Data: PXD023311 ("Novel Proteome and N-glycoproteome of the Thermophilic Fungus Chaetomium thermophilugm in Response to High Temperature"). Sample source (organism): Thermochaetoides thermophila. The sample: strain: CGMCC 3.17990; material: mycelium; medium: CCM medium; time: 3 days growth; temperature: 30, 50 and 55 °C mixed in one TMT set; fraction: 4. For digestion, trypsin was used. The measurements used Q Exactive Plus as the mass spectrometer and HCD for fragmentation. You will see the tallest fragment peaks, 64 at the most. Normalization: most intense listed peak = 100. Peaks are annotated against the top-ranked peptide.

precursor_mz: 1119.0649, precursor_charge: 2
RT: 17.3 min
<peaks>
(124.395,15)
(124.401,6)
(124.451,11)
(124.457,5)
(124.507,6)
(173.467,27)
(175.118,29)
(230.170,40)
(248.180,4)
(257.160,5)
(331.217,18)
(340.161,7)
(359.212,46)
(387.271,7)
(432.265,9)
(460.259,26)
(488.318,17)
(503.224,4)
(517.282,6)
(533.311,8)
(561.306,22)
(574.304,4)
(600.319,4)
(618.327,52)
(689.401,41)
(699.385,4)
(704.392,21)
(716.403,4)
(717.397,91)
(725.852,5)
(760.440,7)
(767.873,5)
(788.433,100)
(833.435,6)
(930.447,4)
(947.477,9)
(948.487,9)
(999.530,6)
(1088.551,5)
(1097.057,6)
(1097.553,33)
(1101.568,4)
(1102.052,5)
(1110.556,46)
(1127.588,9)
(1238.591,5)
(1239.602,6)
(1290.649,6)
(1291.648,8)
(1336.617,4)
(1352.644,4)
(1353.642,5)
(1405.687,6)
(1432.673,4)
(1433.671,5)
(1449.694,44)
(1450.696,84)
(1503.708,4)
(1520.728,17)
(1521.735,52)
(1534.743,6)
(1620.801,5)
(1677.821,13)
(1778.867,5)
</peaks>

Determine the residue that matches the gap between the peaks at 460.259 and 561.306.
The gap is 101.047, which matches threonine (T), residue mass 101.048.

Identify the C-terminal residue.
Residue: arginine (R).

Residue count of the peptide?
Number of residues: 18.

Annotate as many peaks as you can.
788.43 b6, 717.40 b5, 618.33 b4, 359.21 b1, 1449.69 y12, 689.40 a5, 230.17 tag ion, 175.12 y1, 460.26 b2, 561.31 b3, 704.39 y6, 331.22 a1, 488.32 y4, 1520.73 y13, 948.49 y8 isotope, 432.27 a2, 947.48 y8, 1127.59 b9, 1291.65 b10 isotope, 533.31 a3, 387.27 y3, 760.44 a6, 340.16 internal PNQ, 1290.65 b10, 833.44 y7, 1239.60 y10 isotope, 999.53 b8, 1353.64 y11 isotope, 1433.67 y12-NH3 isotope, 257.16 y2-NH3, 1238.59 y10, 503.22 internal PNQY, 1503.71 y13-NH3, 1352.64 y11, 600.32 b4-H2O, 699.39 b5-H2O, 930.45 y8-NH3, 1432.67 y12-NH3

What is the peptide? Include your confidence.
- [TMT6plex]-ETTGVAPNQYNESETLVR 0.99

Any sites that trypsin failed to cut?
Count: 0.

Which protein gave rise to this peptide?
Vacuolar protein sorting-associated protein 26-like protein (CTHT_0009750, G0S0E6, Chaetomium thermophilum), residues 211 to 228.

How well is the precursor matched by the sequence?
By calculation the m/z is 1119.0660, which means an error of -1.0 ppm.